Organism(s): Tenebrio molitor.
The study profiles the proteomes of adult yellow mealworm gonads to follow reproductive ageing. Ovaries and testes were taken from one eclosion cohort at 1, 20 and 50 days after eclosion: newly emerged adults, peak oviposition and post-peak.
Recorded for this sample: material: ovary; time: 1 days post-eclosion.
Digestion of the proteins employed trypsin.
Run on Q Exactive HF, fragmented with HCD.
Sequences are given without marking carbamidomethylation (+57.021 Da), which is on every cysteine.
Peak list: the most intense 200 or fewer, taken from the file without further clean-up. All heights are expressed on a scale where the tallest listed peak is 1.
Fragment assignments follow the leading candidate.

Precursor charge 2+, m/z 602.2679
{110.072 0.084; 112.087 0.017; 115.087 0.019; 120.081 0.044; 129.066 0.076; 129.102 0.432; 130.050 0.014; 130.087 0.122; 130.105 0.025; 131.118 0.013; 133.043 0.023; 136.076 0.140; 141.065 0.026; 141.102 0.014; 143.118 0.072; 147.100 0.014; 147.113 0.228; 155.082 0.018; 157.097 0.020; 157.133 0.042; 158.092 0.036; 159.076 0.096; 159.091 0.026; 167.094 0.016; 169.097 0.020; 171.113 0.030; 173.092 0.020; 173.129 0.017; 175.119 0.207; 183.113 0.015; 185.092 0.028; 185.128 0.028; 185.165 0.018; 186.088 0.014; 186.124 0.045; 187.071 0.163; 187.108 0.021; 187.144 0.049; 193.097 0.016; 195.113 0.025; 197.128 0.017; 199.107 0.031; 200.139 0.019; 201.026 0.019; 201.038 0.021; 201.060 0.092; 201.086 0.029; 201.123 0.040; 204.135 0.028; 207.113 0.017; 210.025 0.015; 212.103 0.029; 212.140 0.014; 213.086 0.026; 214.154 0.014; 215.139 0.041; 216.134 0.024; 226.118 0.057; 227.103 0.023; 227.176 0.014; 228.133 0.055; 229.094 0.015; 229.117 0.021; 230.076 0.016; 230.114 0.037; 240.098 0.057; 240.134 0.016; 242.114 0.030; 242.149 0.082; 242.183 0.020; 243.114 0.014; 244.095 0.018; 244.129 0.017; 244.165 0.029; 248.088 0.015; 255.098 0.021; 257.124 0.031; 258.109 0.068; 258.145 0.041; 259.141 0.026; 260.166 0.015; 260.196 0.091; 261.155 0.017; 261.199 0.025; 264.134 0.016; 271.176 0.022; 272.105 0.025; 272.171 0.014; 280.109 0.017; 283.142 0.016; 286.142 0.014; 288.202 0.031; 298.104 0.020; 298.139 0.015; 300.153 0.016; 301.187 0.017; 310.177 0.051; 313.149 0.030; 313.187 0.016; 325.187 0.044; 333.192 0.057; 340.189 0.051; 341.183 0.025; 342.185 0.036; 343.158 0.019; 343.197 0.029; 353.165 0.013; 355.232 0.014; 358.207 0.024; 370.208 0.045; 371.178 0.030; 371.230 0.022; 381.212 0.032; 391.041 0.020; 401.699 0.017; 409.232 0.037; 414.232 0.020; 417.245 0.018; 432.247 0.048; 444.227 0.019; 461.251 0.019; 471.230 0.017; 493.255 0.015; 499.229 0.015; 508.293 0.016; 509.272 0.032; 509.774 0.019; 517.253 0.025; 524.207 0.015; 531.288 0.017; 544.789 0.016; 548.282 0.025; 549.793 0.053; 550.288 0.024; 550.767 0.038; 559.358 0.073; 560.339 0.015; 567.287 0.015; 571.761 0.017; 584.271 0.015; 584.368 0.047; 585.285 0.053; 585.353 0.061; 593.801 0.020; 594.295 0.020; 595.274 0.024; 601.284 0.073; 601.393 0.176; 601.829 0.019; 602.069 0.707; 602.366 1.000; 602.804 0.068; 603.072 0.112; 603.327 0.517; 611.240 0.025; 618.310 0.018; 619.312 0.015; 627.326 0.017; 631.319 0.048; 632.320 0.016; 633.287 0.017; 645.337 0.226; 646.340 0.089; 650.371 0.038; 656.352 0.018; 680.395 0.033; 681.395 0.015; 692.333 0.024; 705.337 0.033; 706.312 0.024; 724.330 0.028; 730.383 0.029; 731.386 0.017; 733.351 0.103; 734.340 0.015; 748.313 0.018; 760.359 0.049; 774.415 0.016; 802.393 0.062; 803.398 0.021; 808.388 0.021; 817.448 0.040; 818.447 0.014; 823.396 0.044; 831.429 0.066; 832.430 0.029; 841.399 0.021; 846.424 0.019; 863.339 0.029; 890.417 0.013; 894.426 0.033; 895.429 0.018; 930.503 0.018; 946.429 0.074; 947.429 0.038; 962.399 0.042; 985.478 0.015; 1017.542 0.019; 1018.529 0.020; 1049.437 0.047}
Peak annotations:
mz,ion
147.113,y1 +K
333.192,y2 +W
461.251,y3 +Q
548.282,y4 +S
645.337,y5 +P
760.359,y6 +D
946.429,y8 +GE
129.066,b2 +AG
258.109,b3 +E
129.102,y1-H2O
130.087,y1-NH3
444.227,y3-NH3
627.326,y5-H2O
240.098,b3-H2O
230.114,a3
159.091,immonium W
130.105,y1-H2O+i
646.340,y5+i
947.429,y8+i
Leading candidate: AGEGEDPSQWK
Match confidence: 99%
Could also be: none
Mods: none | Formula: C51H74N14O20 | Calculated mass: 1202.5204 Da | Explained intensity: 17% | Backbone bonds with an ion: 8 of 10 | From protein: Hyaluronan/mRNA-binding protein domain-containing protein (GEV33_000402, A0A8J6LKI1) | Species: Tenebrio molitor | Precursor neutral mass: 1202.521 Da | Stretches of unproven order: A1-G2, G4-E5
Probable co-eluting peptide: DAAEHSLVAYK (2+), giving b2 187.071, y2 310.177, y3 381.212, b5 524.207, b6 611.240, y6 680.395, b7 724.330, b8 823.396, b9 894.426, y9 1017.542